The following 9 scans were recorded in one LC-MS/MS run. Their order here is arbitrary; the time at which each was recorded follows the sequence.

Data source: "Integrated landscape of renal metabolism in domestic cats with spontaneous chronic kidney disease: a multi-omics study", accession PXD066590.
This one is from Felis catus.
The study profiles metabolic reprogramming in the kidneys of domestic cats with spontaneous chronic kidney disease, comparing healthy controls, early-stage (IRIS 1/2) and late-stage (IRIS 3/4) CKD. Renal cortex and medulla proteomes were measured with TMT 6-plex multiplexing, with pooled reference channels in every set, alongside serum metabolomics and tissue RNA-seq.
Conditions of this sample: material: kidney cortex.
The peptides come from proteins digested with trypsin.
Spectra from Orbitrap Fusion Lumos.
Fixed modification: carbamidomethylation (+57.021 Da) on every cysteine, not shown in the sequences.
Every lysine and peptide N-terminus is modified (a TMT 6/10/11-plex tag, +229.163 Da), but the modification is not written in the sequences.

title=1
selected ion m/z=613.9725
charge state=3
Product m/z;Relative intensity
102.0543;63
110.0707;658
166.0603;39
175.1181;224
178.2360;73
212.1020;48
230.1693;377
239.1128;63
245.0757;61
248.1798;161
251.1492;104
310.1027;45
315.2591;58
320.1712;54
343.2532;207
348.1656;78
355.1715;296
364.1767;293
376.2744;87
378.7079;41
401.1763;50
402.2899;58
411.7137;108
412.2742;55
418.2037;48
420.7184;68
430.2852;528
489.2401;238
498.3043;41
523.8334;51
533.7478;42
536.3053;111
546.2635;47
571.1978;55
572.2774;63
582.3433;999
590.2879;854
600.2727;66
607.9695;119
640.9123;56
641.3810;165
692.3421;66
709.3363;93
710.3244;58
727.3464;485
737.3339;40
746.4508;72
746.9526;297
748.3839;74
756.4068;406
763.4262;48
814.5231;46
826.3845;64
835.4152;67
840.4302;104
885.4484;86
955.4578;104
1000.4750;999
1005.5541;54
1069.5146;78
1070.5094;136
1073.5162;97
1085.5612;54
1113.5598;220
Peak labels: Imm-E (102.0543), Imm-H (110.0707), y1 (175.1181), internal-PN (212.1020), intact tag (230.1693), internal-HT (239.1128), internal-DE (245.0757), internal-IH (251.1492), a1 (315.2591), b1 (343.2532), y6-H2O++ (355.1715), y6++ (364.1767), y3-NH3 (401.1763), a2 (402.2899), y7-H2O++ (411.7137), b2-H2O (412.2742), y3 (418.2037), y7++ (420.7184), b2 (430.2852), y4 (489.2401), y9-H2O++ (533.7478), internal-PNDED (571.1978), y5-H2O (572.2774), y5 (590.2879), y10++ (600.2727), prec-H2O+++ (607.9695), b4 (641.3810), y6-H2O (709.3363), y6-NH3 (710.3244), y6 (727.3464), b5 (756.4068), y7 (840.4302), b6 (885.4484), y8 (955.4578), b7 (1000.4750), a8 (1085.5612), b8 (1113.5598)
Matches:
1. LSPNDEDIHTANER [confident, 99%]
Retention time: 26.6 min

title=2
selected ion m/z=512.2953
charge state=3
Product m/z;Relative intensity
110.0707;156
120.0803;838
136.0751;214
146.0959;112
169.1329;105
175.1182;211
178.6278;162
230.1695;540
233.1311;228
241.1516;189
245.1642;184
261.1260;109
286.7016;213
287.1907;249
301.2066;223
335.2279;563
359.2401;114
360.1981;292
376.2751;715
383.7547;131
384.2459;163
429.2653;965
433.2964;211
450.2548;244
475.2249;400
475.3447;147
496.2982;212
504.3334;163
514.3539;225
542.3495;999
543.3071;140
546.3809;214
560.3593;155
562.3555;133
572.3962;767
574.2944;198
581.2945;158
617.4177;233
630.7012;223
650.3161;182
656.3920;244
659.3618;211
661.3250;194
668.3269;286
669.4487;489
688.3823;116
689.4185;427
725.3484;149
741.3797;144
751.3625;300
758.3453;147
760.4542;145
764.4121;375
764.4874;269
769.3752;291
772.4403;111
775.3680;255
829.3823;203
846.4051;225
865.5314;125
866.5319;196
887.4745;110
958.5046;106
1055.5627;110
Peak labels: Imm-Y (136.0751), intact tag (230.1695), y3++ (286.7016), b1 (287.1907), y4++ (335.2279), y1 (376.2751), y5++ (383.7547), b2 (450.2548), y2 (475.3447), y3 (572.3962), b3 (581.2945), b4-H2O (650.3161), b4 (668.3269), y4 (669.4487), a5 (741.3797), b5-H2O (751.3625), b5 (769.3752)
Matches:
1. GYMSTPPPVK [confident, 99%]
Likely interfering peptide: AQIFANSVDNAR [z=3] - y1 (175.1182), y3 (360.1981), b2 (429.2653), y4 (475.2249), b3 (542.3495), y5 (574.2944), y6 (661.3250), b4 (689.4185), b5 (760.4542), y7 (775.3680), y8 (846.4051)
Retention time: 59.8 min

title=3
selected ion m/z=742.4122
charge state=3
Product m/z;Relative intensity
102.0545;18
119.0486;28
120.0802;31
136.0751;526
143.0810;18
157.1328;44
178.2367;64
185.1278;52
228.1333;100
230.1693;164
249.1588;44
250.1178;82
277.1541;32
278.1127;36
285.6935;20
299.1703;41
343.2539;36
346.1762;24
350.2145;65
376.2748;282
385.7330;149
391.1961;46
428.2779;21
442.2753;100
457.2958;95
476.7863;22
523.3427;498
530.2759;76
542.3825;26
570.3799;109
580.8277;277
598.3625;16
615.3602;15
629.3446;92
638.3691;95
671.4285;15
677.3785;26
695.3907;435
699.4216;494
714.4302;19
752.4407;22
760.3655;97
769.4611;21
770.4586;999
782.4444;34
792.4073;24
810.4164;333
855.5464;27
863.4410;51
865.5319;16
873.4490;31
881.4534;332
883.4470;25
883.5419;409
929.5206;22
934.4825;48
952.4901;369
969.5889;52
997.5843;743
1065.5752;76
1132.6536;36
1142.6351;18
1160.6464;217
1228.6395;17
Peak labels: Imm-E (102.0545), Imm-F (120.0802), Imm-Y (136.0751), internal-AA (143.0810), internal-AI-CO (157.1328), internal-AI (185.1278), internal-NL (228.1333), intact tag (230.1693), internal-YL-CO (249.1588), internal-NY-CO (250.1178), internal-YL (277.1541), internal-NY (278.1127), internal-AIN (299.1703), b1 (343.2539), y1 (376.2748), internal-INY (391.1961), b2 (457.2958), y2 (523.3427), a3 (542.3825), b3 (570.3799), y3 (638.3691), a4 (671.4285), y4-H2O (677.3785), y4 (695.3907), b4 (699.4216), b5-H2O (752.4407), b5 (770.4586), y5-H2O (792.4073), y5 (810.4164), a6 (855.5464), y6-H2O (863.4410), b6-H2O (865.5319), y6 (881.4534), b6 (883.5419), y7-H2O (934.4825), y7 (952.4901), a7 (969.5889), b7 (997.5843), y8 (1065.5752), a8 (1132.6536), b8-H2O (1142.6351), b8 (1160.6464), y9 (1228.6395)
Matches:
1. LNLEAINYLAADGDFK [confident, 99%]
Likely interfering peptide: ATENDIYNFFSPLNPVR [z=3] - y5 (598.3625), b5 (760.3655), y7 (782.4444), b6 (873.4490), y8 (929.5206)
Retention time: 152.0 min

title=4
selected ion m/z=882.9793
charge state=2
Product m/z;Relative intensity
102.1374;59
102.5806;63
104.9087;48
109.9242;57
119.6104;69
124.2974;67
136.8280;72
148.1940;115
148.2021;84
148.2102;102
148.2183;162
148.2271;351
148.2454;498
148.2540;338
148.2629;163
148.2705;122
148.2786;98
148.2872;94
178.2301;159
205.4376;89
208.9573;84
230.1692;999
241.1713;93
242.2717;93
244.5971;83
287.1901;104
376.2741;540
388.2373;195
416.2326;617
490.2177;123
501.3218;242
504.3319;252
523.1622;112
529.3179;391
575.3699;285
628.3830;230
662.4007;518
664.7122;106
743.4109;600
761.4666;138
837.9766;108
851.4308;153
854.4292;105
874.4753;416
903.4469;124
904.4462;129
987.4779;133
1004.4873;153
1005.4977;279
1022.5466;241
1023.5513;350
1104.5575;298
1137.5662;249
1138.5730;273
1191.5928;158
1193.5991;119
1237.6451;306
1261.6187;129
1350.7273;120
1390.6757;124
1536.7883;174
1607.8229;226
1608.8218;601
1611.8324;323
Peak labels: intact tag (230.1692), b1 (287.1901), y1 (376.2741), a2 (388.2373), b2 (416.2326), a3 (501.3218), y2 (504.3319), b3 (529.3179), y3 (575.3699), b4 (628.3830), y4 (662.4007), b5 (743.4109), y5 (761.4666), b6 (903.4469), b6 iso1 (904.4462), b7 (1004.4873), y7 (1022.5466), y8 (1137.5662), y8 iso1 (1138.5730), b10 (1261.6187)
Matches:
1. GELVDCTVSAQK [confident, 99%]
Retention time: 61.3 min

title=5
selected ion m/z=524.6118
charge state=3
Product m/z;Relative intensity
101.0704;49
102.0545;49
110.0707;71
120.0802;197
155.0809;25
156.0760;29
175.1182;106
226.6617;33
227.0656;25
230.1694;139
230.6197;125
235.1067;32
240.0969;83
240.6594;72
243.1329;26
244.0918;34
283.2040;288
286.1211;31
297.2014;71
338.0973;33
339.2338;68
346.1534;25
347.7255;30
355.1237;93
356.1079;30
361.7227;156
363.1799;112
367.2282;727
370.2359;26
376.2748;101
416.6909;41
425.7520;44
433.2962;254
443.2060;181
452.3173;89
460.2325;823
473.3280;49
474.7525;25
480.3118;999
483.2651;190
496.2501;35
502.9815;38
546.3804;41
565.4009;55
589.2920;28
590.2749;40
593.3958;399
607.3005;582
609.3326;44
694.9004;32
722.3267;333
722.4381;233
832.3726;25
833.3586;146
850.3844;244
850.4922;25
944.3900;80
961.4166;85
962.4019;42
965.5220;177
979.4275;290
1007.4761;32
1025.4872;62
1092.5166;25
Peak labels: Imm-Q (101.0704), Imm-E (102.0545), Imm-H (110.0707), Imm-F (120.0802), internal-PG (155.0809), y1 (175.1182), intact tag (230.1694), y4++ (230.6197), b2++ (240.6594), internal-IE (243.1329), internal-QD (244.0918), internal-PGM (286.1211), b3++ (297.2014), a1 (339.2338), y3-NH3 (346.1534), b4++ (361.7227), y3 (363.1799), b1 (367.2282), y7-H2O++ (416.6909), b5++ (425.7520), y4-NH3 (443.2060), a2 (452.3173), y4 (460.2325), b6-NH3++ (474.7525), b2 (480.3118), b6++ (483.2651), a3 (565.4009), y5-NH3 (590.2749), b3 (593.3958), y5 (607.3005), y6 (722.3267), b4 (722.4381), y7-H2O (832.3726), y7-NH3 (833.3586), y7 (850.3844), b5 (850.4922), y8-H2O (961.4166), y8-NH3 (962.4019), b6 (965.5220), y8 (979.4275), y9 (1092.5166)
Matches:
1. HLIEQDFPGMR [confident, 99%]
Retention time: 67.4 min

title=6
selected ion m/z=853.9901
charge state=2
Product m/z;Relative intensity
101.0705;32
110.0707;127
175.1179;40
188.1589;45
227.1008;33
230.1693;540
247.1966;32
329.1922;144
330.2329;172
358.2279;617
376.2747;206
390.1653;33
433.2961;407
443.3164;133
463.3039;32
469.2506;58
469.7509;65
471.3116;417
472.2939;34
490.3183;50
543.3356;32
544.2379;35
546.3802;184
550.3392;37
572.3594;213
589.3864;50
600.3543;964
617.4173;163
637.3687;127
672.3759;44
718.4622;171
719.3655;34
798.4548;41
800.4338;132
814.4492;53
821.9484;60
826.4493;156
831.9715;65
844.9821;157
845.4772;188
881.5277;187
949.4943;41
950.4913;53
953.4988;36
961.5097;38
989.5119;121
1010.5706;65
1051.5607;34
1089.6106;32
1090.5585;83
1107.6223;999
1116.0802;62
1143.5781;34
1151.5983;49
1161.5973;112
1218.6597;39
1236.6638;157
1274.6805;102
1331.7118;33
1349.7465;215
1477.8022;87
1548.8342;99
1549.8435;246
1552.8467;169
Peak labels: Imm-Q (101.0705), internal-EP (227.1008), intact tag (230.1693), a1 (330.2329), b1 (358.2279), y1 (376.2747), internal-PEY (390.1653), y2 (433.2961), a2 (443.3164), b2 (471.3116), y3 (546.3802), a3 (572.3594), b3 (600.3543), y4 (617.4173), y5 (718.4622), a5 (798.4548), b5 (826.4493), prec-H2O++ (844.9821), prec-NH3++ (845.4772), y6 (881.5277), b6 (989.5119), y7 (1010.5706), y8-H2O (1089.6106), b7 (1090.5585), y8 (1107.6223), b8-H2O (1143.5781), b8 (1161.5973), y9-H2O (1218.6597), y9 (1236.6638), b9 (1274.6805), b10 (1331.7118), y10 (1349.7465)
Matches:
1. QLEPEYTALGK [confident, 99%]
Retention time: 95.0 min

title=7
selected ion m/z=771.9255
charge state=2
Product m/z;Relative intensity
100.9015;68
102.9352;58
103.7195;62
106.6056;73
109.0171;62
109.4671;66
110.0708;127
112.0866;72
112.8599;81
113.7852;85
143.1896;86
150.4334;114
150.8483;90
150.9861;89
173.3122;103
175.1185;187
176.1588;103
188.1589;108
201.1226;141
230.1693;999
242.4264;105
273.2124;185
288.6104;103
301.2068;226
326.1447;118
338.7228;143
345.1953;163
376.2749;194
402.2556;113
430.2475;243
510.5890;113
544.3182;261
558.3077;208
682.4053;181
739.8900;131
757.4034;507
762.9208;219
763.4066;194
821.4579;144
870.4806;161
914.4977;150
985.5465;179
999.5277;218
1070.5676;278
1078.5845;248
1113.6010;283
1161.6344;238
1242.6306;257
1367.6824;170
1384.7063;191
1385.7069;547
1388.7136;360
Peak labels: Imm-R-NH3 (112.0866), y1 (175.1185), intact tag (230.1693), a1 (273.2124), b1 (301.2068), a2 (402.2556), b2 (430.2475), y5 (544.3182), b3 (558.3077), b6 (757.4034), prec-H2O++ (762.9208), prec-NH3++ (763.4066), b7 (870.4806), y9 (914.4977), y10 (985.5465), b8 (999.5277), b9 (1070.5676), y11 (1113.6010), y12 (1242.6306)
Matches:
1. AEQAGALEALQGR [confident, 99%]
Retention time: 64.1 min

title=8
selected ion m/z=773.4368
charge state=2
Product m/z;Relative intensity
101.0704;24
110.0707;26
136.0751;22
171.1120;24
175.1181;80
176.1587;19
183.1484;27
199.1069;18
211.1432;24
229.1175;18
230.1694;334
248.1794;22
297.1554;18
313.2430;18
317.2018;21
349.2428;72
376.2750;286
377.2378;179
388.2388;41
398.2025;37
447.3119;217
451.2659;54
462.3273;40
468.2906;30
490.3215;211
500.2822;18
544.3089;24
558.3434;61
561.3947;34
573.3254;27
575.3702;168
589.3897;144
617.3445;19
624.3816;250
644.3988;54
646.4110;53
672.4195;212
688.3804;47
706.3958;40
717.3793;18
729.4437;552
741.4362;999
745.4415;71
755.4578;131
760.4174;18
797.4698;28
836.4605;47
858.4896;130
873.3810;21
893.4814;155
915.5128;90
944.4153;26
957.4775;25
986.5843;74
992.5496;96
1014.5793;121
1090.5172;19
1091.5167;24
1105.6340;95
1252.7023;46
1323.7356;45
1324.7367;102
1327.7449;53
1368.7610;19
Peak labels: y1 (175.1181), intact tag (230.1694), a1 (349.2428), b1 (377.2378), a2 (462.3273), y4-CH4SO (468.2906), b2 (490.3215), a3 (561.3947), b3 (589.3897), y6-CH4SO (624.3816), b4 (646.4110), y6 (688.3804), prec-CH4SO++ (741.4362), y8-CH4SO (836.4605), b6 (858.4896), y9-CH4SO (893.4814), b7 (915.5128), y9 (957.4775), a8 (986.5843), y10-CH4SO (992.5496), b8 (1014.5793), y11-CH4SO (1105.6340)
Matches:
1. FLVGPDGVPLM[Oxidation]R [confident, 99%]
Retention time: 124.3 min

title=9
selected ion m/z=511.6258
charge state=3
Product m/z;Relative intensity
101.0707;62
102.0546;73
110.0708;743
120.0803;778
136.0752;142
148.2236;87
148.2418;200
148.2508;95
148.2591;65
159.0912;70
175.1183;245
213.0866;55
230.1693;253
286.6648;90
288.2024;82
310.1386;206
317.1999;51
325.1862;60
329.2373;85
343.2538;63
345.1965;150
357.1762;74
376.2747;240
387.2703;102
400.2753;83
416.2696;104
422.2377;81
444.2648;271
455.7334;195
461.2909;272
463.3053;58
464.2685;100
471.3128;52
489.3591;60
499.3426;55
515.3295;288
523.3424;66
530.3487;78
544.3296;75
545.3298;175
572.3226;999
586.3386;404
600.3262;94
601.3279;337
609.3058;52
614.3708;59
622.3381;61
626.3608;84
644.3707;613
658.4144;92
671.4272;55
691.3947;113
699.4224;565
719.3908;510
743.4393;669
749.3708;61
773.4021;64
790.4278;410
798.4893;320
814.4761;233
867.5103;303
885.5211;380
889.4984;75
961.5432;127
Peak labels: Imm-Q (101.0707), Imm-E (102.0546), Imm-F (120.0803), y1 (175.1183), intact tag (230.1693), y2 (288.2024), a1 (317.1999), b1 (345.1965), internal-VEQ (357.1762), y3 (387.2703), a2 (416.2696), b2 (444.2648), y4 (515.3295), a3 (544.3296), b3 (572.3226), y5-H2O (626.3608), y5 (644.3707), a4 (691.3947), b4 (719.3908), y6 (743.4393), b5-NH3 (773.4021), b5 (790.4278), y7 (814.4761), b6 (889.4984), y8 (961.5432)
Matches:
1. DVQFAVEQVLR [confident, 99%]
Retention time: 133.1 min